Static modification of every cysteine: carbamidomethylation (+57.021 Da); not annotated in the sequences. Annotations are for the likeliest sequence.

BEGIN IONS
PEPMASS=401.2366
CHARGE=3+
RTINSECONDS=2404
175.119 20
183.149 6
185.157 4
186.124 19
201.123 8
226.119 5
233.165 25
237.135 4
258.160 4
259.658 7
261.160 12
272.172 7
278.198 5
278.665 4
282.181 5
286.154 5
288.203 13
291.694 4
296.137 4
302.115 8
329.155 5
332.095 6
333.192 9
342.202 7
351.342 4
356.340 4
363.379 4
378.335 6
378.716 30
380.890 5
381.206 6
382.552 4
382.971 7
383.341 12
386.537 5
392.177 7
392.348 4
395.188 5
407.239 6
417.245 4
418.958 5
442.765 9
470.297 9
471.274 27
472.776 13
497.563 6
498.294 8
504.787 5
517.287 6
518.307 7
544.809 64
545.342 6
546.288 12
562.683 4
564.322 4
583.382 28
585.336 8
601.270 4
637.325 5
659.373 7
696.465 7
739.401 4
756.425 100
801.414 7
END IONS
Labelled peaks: 175.119 = y1 +R, 288.203 = y2 +L, 417.245 = y3 +E, 546.288 = y4 +E, 659.373 = y5 +L, 756.425 = y6 +P, 378.716 = y6++, 442.765 = y7++ +K, 471.274 = y8++ +G, 544.809 = y9++ +F, 261.160 = b2 +LF, 739.401 = y6-NH3, 233.165 = a2, 186.124 = GK internal, 333.192 = FGK internal
Plausible peptides:
- LFGKPLEELR, confident, 99%
PTMs: none
Precursor mass error: +1.1 ppm
Bonds covered: 9 of 9
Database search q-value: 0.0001
Protein: SWI2/SNF2 Brahma-like putative (TGME49_320300, A0A125YUI6)
Position in protein: 1218-1227
Order not fixed by the main ion series: none

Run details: In terms of species, the sample is from Toxoplasma gondii ME49. Experimental condition: extract: streptavidin enrichment of biotinylated proteins, in-gel tryptic digest. Peptides were produced with trypsin as the protease.